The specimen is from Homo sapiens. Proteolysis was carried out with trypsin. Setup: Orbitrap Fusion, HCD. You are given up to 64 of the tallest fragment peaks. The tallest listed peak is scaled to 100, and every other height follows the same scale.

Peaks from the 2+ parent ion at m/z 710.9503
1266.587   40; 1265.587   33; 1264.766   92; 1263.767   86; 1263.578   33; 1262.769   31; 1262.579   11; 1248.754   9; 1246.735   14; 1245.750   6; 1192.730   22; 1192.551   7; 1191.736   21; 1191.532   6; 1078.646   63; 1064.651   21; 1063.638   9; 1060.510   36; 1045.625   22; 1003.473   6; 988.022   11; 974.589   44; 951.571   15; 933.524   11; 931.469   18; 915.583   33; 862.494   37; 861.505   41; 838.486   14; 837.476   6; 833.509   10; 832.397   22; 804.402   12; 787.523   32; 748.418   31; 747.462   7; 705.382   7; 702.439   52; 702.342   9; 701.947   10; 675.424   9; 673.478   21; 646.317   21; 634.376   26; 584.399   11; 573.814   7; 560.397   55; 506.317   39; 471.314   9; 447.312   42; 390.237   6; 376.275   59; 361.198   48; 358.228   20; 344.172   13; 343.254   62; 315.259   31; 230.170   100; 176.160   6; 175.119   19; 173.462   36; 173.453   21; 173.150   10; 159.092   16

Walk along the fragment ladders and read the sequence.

The precursor appears at m/z 710.9503 with charge 2+; its neutral mass is 1419.886 Da.

y series read C-terminus first; origin at water plus a proton (19.018):
y1 376.275: +357.257 = K(+229.16)
y2 447.312: +71.037 = A
y3 560.397: +113.085 = L/I
y4 673.478: +113.081 = L/I
y5 787.523: +114.045 = N
y6 915.583: +128.060 = Q
y7 1078.646: +163.063 = Y
MH+ exceeds the last y ion by 342.25, corresponding to L/I with the terminal +229.16

Reading the b ions from the N-terminus, with a proton (1.007) as the start:
b1 343.254: +342.247 = L/I with the terminal +229.16
b2 506.317: +163.063 = Y
b3 634.376: +128.059 = Q
b4 748.418: +114.042 = N
b5 861.505: +113.087 = L/I
b6 974.589: +113.084 = L/I
b7 1045.625: +71.036 = A
Difference between MH+ less water and the last b ion: 357.26 = K(+229.16)

The assignment is (tmt)-LYQNLLAK(tmt), and calculation gives its mass as 1419.886 Da. Telling L from I takes more than these masses.

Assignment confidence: 99%
Peak annotations:
* 230.17 = whole tag
* 315.26 = a1
* 343.25 = b1
* 376.28 = y1
* 447.31 = y2
* 506.32 = b2
* 560.40 = y3
* 634.38 = b3
* 673.48 = y4
* 701.95 = precursor-18^2
* 702.44 = precursor-17^2
* 748.42 = b4
* 787.52 = y5
* 833.51 = a5
* 861.51 = b5
* 915.58 = y6
* 974.59 = b6
* 1045.63 = b7
* 1078.65 = y7
Likely interfering peptide: (tmt)-GMNNWVEWR (2+), giving y1 175.12, y2 361.20, b4 646.32, b5 832.40, b6 931.47, y7 1003.47, b7 1060.51